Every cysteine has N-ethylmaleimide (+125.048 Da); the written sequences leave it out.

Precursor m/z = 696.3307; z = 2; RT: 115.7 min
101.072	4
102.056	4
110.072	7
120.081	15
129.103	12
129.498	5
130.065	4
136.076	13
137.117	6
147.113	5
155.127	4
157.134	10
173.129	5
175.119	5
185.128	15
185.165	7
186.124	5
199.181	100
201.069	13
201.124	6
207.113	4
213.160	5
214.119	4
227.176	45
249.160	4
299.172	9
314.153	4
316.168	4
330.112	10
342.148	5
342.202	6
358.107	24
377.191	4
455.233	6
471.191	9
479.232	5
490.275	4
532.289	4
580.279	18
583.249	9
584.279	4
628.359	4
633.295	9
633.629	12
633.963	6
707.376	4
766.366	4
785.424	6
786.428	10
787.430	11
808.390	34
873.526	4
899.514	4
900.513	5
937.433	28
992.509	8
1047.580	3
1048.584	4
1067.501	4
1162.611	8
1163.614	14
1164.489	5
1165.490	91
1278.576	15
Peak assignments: 185.128 y1 +R[+10.0083], 316.168 y2 +M, 479.232 y3 +Y, 580.279 y4 +T, 808.390 y6 +ID, 937.433 y7 +E, 1165.490 y8 +C, 583.249 y8++, 1278.576 y9 +L, 227.176 b2 +IL, 455.233 b3 +C, 584.279 b4 +E, 199.181 a2, 314.153 internal-LC-CO, 330.112 internal-CE-CO, 342.148 internal-LC, 358.107 internal-CE, 471.191 internal-LCE, 102.056 E immonium, 136.076 Y immonium
Suggested sequence: ILCEIDTYMR[+10.0083]
Estimated confidence: 0.90
PTMs: a heavy SILAC label on R10
Molecular formula: C54[13C]6H96N10[15N]4O19S2
Theoretical neutral mass: 1390.6500 Da
Mass error: -2.3 ppm
Matched intensity: 61%
Backbone bonds with an ion: 8 of 9
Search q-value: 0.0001
From protein: protein-serine/threonine phosphatase (PpD3, Q9VH81)
Position in protein: 234-243
Taxon: Drosophila melanogaster
Observed mass: 1390.647 Da
Residues whose order the peaks leave open: I5-D6

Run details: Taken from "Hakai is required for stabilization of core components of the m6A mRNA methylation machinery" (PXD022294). Taxon: Drosophila melanogaster. Conditions of this sample: strain: S2R+; material: cells; silac mix: Hakai knockdown (heavy) vs lacZ control knockdown (light), forward. Protease: trypsin. Note that the data were acquired on Q Exactive Plus with HCD fragmentation.